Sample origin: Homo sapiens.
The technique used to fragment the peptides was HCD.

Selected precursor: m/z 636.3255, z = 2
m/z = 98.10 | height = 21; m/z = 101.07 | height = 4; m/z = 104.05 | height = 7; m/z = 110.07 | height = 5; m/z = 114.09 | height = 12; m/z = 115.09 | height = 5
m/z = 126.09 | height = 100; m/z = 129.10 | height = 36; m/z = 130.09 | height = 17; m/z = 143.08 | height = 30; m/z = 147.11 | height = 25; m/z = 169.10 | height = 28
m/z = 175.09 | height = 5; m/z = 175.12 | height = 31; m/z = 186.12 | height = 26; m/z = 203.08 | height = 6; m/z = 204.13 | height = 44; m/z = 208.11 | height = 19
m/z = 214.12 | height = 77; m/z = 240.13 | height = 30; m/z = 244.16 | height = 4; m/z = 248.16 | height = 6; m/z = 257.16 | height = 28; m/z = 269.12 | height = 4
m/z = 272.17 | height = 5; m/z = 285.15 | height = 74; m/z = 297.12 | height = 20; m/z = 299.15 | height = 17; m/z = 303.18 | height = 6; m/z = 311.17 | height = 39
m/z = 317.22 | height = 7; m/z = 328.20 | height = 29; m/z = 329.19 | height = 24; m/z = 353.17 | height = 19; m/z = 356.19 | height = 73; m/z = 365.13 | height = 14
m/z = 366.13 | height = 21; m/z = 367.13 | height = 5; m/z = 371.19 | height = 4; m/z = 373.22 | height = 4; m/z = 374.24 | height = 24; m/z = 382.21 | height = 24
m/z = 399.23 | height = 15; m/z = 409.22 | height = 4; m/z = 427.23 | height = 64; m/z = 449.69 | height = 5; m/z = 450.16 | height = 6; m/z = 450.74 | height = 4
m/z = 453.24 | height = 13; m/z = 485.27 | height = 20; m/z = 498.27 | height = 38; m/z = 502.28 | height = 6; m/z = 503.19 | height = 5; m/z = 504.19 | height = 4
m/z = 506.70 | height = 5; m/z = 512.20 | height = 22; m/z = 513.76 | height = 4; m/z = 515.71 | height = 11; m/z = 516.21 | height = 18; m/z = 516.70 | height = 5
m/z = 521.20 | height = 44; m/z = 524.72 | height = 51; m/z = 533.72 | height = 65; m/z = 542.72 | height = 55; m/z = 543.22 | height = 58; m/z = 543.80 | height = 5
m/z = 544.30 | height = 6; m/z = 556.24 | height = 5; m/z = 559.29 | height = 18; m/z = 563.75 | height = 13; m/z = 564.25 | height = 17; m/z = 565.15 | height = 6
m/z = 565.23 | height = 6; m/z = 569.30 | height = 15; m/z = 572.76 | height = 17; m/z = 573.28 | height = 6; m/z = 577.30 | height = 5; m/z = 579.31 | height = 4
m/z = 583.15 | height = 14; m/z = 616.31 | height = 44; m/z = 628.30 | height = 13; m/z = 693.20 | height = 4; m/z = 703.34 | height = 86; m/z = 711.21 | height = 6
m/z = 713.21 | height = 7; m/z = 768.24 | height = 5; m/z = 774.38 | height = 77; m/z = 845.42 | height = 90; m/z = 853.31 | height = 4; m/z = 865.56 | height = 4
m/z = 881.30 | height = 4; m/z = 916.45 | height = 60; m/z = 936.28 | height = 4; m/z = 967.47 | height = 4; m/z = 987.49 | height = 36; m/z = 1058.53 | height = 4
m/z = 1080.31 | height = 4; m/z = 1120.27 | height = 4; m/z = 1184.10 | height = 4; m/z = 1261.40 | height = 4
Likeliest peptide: AAAAAAAASGGAQQR (99%)
PTMs: none; Chemical formula: C50H86N20O19; Theoretical neutral mass: 1270.6378 Da; Error: -1.1 ppm; Bond coverage: 11 of 14; Species: Homo sapiens; Measured neutral mass: 1270.636 Da
Matched peaks:
mz,ion
845.42,y9
703.34,y7
774.38,y8
214.12,b3
285.15,b4
356.19,b5
427.23,b6
916.45,y10
616.31,y6
498.27,b7
987.49,y11
175.12,y1
143.08,b2
328.20,a5
257.16,a4
186.12,a3
559.29,y5
399.23,a6
569.30,b8
303.18,y2
115.09,a2
101.07,imm(Q)
409.22,b6-H2O
1058.53,y12